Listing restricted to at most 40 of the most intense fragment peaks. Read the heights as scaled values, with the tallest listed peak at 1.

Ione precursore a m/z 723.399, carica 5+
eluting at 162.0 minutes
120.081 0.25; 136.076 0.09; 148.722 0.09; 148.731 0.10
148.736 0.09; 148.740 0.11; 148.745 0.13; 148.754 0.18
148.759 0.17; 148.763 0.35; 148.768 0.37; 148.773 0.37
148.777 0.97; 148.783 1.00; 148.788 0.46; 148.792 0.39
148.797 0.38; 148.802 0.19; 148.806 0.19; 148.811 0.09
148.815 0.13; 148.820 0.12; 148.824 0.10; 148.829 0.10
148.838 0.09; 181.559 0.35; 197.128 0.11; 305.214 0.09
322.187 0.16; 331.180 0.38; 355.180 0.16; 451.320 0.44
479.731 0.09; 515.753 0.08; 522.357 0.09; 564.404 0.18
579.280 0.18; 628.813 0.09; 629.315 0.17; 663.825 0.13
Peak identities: y2 322.187, b6^2 479.731, b8^2 579.280, b9^2 628.813, immonium F 120.081, immonium Y 136.076, tag ion 305.214
Putative IDs:
1. [+304.2071]-SHEGNEAQVC[+57.0215]YFIIQLLLLK[+304.2071]PNDFR | uncertain, 60%
Precursor neutral mass: 3611.959 Da

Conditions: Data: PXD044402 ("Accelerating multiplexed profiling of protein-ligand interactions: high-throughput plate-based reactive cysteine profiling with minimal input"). This one is from Homo sapiens. Conditions of this sample: strain: HEK293T; material: cell lysate; extract: DBIA-labelled cysteine peptides, streptavidin enrichment. Digestion was done with trypsin. Measured on Orbitrap Eclipse (HCD).